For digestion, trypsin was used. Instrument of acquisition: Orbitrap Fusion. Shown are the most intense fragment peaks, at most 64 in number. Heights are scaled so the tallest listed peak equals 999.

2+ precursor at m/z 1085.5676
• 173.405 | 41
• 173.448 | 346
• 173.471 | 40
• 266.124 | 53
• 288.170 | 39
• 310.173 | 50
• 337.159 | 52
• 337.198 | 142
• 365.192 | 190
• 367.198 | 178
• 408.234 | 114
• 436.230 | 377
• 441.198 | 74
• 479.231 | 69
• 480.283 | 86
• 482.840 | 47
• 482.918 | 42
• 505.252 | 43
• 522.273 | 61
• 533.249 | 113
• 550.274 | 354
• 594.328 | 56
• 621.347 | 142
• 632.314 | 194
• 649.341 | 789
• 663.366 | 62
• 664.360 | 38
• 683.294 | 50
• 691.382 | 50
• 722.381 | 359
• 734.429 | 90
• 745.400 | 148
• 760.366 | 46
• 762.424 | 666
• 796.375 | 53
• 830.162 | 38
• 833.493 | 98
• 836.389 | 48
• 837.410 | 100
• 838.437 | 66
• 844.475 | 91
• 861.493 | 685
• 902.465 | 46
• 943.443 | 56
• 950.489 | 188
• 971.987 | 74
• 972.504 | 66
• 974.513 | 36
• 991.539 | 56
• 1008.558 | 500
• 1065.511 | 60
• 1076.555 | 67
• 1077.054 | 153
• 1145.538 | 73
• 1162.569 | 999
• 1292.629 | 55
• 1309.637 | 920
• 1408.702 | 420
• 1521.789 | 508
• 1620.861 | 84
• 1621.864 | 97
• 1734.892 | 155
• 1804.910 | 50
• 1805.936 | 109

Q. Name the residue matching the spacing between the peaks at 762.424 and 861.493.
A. Observed difference: 99.069. Matching residue: valine (V). Residue mass: 99.068.

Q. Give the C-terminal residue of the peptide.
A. Lysine (K)

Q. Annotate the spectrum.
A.
310.173	y2 +YK
367.198	y3 +G
480.283	y4 +I
594.328	y5 +N
722.381	y7 +AG
837.410	y8 +D
950.489	y9 +L
1065.511	y10 +D
1162.569	y11 +P
1309.637	y12 +F
1408.702	y13 +V
1521.789	y14 +L
1620.861	y15 +V
1734.892	y16 +N
1805.936	y17 +A
365.192	b4
436.230	b5 +A
550.274	b6 +N
649.341	b7 +V
762.424	b8 +L
861.493	b9 +V
1008.558	b10 +F
902.465	b18^2+
1145.538	y11-NH3
1292.629	y12-NH3
533.249	b6-NH3
632.314	b7-NH3
745.400	b8-NH3
844.475	b9-NH3
991.539	b10-NH3
337.198	a4
408.234	a5
522.273	a6
621.347	a7
734.429	a8
833.493	a9
1076.555	prec-H2O^2+
1077.054	prec-NH3^2+
266.124	internal-AGH
337.159	internal-AGHA
441.198	internal-PDLD
1621.864	y15 isotope

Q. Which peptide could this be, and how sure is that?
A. {"VAGHANVLVFPDLDAGNIGYK": "99%"}

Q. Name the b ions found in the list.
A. b4, b5, b6, b7, b8, b9, b10 and b18.

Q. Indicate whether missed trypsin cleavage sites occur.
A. Count: 0.